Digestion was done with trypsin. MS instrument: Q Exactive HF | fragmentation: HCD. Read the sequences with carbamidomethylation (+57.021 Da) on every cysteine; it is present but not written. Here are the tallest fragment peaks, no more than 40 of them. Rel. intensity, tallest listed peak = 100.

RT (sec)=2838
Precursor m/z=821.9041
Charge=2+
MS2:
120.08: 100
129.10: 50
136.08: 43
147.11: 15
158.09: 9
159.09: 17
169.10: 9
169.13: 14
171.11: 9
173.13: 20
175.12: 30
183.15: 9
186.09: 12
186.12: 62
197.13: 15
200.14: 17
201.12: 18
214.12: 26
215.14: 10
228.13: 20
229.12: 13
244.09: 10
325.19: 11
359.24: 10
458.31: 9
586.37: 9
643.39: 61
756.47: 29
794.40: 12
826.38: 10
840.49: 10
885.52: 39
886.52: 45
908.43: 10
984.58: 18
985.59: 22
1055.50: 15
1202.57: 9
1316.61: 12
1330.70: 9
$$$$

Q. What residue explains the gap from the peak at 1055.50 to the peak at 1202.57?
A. Spacing 147.07 -> phenylalanine (F), residue mass 147.07.

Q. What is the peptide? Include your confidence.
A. NVLNFFNSSWGVMK [99%]

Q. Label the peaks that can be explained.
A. 120.08: Imm-F | 129.10: y1-H2O+ | 147.11: y1+ | 159.09: Imm-W | 186.12: a2+ | 214.12: b2+ | 794.40: y7+ | 908.43: y8+ | 1055.50: y9+ | 1202.57: y10+ | 1316.61: y11+
Probable co-eluting peptide: GKFPVQLENIDSFVELGQVALR, charge 3, m/z 820.45; its peaks: 175.12: y1+ | 359.24: y3+ | 458.31: y4+ | 643.39: y6+ | 756.47: y7+ | 885.52: y8+ | 984.58: y9+